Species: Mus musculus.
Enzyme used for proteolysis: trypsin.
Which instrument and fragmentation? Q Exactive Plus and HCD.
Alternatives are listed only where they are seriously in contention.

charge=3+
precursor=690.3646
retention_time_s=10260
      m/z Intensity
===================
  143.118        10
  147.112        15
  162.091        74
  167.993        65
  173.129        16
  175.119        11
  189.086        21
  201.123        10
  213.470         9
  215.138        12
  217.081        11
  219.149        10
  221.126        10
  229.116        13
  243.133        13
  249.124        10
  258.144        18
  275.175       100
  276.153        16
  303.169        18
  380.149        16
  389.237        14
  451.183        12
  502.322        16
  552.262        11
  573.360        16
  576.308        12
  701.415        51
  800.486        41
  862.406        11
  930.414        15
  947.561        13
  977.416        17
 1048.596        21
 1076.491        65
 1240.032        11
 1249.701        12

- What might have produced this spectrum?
  DTYALEQSLTFVQALIEK
P(correct): 99%
Could also be: n/a

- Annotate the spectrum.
  147.112 y1+
276.153 y2+
389.237 y3+
502.322 y4+
573.360 y5+
701.415 y6+
800.486 y7+
947.561 y8+
1048.596 y9+
217.081 b2+
380.149 b3+
451.183 b4+
258.144 y2-H2O+
189.086 a2+

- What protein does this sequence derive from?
  Metabotropic glutamate receptor 8 (Grm8, P47743), residues 109 to 126.

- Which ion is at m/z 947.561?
  At m/z 947.561 the ion is y8+, which denotes the last 8 residues (FVQALIEK), charge 1+.

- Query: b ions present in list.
  b2, b3 and b4.